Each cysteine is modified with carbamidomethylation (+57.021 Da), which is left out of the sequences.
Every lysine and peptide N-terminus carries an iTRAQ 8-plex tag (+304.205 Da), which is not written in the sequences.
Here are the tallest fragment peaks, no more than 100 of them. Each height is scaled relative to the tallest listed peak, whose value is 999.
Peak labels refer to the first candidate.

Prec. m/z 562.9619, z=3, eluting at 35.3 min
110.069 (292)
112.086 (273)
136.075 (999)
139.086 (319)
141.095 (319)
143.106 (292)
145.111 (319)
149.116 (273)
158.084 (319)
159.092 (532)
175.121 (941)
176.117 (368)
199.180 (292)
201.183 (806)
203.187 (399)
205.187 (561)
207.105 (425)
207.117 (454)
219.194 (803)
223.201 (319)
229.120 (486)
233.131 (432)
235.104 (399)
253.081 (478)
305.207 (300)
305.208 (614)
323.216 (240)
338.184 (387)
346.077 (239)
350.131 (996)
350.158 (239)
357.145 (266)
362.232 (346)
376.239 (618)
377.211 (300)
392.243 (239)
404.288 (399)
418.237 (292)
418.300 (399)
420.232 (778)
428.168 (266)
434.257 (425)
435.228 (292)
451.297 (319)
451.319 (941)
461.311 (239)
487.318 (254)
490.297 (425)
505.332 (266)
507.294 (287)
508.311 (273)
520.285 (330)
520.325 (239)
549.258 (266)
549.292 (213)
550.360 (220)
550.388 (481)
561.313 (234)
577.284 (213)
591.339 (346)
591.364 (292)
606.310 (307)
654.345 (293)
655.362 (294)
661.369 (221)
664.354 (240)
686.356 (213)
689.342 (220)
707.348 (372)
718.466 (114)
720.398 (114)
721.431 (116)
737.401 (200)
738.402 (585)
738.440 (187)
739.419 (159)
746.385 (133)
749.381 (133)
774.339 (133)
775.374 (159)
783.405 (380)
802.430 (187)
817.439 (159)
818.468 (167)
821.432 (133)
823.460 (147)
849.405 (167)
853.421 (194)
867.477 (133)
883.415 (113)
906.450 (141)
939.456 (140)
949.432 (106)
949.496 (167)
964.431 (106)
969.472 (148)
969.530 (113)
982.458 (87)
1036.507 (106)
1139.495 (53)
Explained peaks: imm(R-NH3) = 112.086 | y1 = 175.121 | y3 = 377.211 | a1 = 392.243 | b1 = 420.232 | y4 = 490.297 | b2 = 549.292 | y5 = 591.339 | b3 = 606.310 | b4-H2O = 689.342 | b4 = 707.348 | y6-H2O = 720.398 | y6 = 738.402 | b5-H2O = 802.430 | b6 = 949.496
Suggested sequence: DEGTLEFTLTTR (99%)
Modified residues: only the fixed ones; Elemental formula: C66[13C]7H119N18[15N]O26; Calculated mass: 1685.8779 Da; Mass error: -8.3 ppm; Protein: Laminin G domain-containing protein (CSPG4, A0ABI7YH04); Residues: 247-258; Species: Felis catus; Residues the ladder does not order: L5-E6

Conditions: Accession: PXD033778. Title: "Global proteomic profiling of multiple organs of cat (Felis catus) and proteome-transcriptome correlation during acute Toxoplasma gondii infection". Sample origin: Felis catus. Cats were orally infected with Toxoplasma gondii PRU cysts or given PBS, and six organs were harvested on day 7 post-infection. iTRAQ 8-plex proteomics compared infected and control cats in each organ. Recorded for this sample: time: 7 days post-infection. Protein cleavage by trypsin. Measurements were performed with TripleTOF 5600 as the instrument.